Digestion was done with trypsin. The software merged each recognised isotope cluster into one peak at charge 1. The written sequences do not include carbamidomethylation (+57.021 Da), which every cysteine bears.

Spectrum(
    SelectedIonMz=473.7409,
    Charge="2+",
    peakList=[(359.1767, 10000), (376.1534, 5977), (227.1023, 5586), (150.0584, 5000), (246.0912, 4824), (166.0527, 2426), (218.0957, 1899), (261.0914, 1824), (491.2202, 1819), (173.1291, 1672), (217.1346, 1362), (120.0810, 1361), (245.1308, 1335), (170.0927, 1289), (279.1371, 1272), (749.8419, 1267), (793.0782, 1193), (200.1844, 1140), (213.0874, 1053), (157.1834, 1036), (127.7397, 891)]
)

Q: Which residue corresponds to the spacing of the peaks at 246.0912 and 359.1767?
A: The residue mass of leucine or isoleucine (L/I) is 113.0841, which matches the gap of 113.0855.

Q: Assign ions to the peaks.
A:
150.0584,y1
218.0957,a2
227.1023,internal-PE
245.1308,internal-MI
246.0912,b2
261.0914,y2-H2O
359.1767,b3
376.1534,y3

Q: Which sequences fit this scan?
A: NMIIVPEM
Conf.: highly likely

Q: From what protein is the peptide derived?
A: 40S ribosomal protein S15 (LOC118274406, Q962R4, Spodoptera frugiperda), residues 84 to 91.

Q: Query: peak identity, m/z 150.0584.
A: m/z 150.0584 is assigned as y1, that is, the last residue (M), charge 1+.

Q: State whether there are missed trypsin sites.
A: Missed cleavages: none.

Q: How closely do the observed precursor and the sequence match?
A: +0.9 ppm, based on a calculated m/z of 473.7405.